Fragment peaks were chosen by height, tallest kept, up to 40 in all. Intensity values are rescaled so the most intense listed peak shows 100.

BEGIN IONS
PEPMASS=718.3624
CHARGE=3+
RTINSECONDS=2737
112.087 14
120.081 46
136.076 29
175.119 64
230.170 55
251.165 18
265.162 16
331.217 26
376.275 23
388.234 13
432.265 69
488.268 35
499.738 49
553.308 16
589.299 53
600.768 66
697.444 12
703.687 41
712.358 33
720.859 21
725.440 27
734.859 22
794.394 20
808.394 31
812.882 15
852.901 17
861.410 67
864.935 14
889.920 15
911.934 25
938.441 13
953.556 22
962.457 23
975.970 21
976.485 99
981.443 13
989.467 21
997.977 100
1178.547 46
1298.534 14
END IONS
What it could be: {"(+229.16)-TTPPVLDSDGSFFLYSR with a sodium ion in place of a proton (+21.982 Da) (unlocalised)": "40%"}
Peak annotations:
976.485  y8
432.265  b2
861.410  y15^2
175.119  y1
230.170  whole tag
1178.547  y10
120.081  Imm-F
712.358  p-H2O^3
136.076  Imm-Y
725.440  b5
331.217  b1
911.934  y16^2
852.901  y15-NH3^2
812.882  y14^2
1298.534  y11-NH3
112.087  Imm-R-NH3
697.444  a5

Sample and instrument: The specimen is from Homo sapiens. Sample conditions: material: vitreous humor. Proteins were digested with trypsin. MS instrument: Orbitrap Exploris 480 | fragmentation: HCD.